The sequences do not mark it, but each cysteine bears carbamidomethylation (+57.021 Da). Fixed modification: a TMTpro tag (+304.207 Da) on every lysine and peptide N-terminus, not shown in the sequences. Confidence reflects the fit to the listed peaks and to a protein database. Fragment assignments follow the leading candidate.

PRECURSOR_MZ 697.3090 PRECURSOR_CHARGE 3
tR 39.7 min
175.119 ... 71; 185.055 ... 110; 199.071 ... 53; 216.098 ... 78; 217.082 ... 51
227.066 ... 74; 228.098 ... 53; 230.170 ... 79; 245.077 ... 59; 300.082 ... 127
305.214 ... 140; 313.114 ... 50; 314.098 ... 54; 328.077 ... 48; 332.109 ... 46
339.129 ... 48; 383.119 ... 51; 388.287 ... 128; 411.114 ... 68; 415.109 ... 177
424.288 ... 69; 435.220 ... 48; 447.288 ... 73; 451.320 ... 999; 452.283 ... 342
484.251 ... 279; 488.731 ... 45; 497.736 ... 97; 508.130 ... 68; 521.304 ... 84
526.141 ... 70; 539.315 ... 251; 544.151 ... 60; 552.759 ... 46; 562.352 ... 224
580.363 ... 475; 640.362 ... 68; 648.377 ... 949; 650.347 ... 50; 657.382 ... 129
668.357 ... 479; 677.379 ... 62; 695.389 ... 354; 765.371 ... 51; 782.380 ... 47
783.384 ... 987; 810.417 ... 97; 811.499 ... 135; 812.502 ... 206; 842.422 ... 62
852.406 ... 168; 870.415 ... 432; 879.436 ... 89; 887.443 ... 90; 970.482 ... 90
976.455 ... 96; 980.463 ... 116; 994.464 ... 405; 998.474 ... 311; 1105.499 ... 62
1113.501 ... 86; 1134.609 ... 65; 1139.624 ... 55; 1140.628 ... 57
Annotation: 451.32 is y(1), 580.36 is y(2), 695.39 is y(3), 810.42 is y(4), 452.28 is b(1), 539.32 is b(2), 668.36 is b(3), 783.38 is b(4), 870.42 is b(5), 998.47 is b(6), 1113.50 is b(7), 562.35 is y(2)-H2O, 677.38 is y(3)-H2O, 879.44 is y(5)-H3PO4, 994.46 is y(6)-H3PO4, 497.74 is y(6)-H3PO4 2+, 521.30 is b(2)-H2O, 650.35 is b(3)-H2O, 765.37 is b(4)-H2O, 852.41 is b(5)-H2O, 980.46 is b(6)-H2O, 424.29 is a(1), 640.36 is a(3), 842.42 is a(5), 970.48 is a(6), 199.07 is internal-SE-H2O, 216.10 is internal-SQ, 217.08 is internal-SE, 227.07 is internal-ED-H2O, 245.08 is internal-ED, 314.10 is internal-SED-H2O, 332.11 is internal-SED, 305.21 is whole tag
Shortlist:
  FSEDSQDS[+79.9663]DDEK (prob. 99%)
Modified residues: phosphorylation on S8
Chemical formula: C71[13C]14H131N16[15N]4O38P
Mass error: +1.4 ppm
Explained intensity: 66%
Cleavages seen: 11 of 11
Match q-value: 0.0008
Species: Homo sapiens
Neutral mass: 2088.905 Da
Order not fixed by the main ion series: none

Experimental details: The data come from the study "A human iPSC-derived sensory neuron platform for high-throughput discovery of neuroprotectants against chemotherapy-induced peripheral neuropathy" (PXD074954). Source species: Homo sapiens. The sample: run type: fraction series; extract: Fe-NTA phosphopeptide enrichment; fraction: 21. Proteins were subjected to digestion with trypsin. Instrument: Orbitrap Ascend, HCD.